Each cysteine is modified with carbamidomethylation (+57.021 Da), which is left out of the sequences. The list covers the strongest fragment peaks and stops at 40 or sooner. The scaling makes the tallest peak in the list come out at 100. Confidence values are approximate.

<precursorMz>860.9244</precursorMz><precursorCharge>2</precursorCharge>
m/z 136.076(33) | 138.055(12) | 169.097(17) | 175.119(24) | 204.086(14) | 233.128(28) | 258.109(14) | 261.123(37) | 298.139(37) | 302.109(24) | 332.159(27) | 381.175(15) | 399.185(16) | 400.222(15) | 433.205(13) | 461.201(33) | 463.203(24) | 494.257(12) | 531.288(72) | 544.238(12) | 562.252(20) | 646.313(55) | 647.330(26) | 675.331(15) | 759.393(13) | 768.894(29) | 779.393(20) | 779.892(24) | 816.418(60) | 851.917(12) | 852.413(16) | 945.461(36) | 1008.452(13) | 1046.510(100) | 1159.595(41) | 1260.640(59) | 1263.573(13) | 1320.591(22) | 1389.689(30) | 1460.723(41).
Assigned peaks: y1 (175.119), y5 (531.288), y6 (646.313), y7 (759.393), y8 (816.418), y9 (945.461), y10 (1046.510), y11 (1159.595), y12 (1260.640), y13 (1389.689), y14 (1460.723), y15 2+ (779.393), b2 (261.123), b3 (332.159), b4 (461.201), b5 (562.252), b6 (675.331), b5-H2O (544.238), a2 (233.128), a4 (433.205), p-H2O 2+ (851.917), p-NH3 2+ (852.413), PA internal (169.097), PAE internal (298.139), PAET internal (399.185), immonium Y (136.076), y15 2+ isotope (779.892)
What it could be:
  YPAETITEGLDGLGER [99%]
Molecular formula: C74H117N19O28
Mass error: +1.6 ppm

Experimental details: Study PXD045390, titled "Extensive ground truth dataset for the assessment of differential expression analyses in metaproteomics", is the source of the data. Protein digestion was performed with trypsin. Mass spectrometer: Orbitrap Exploris 480. Fragmentation method: HCD.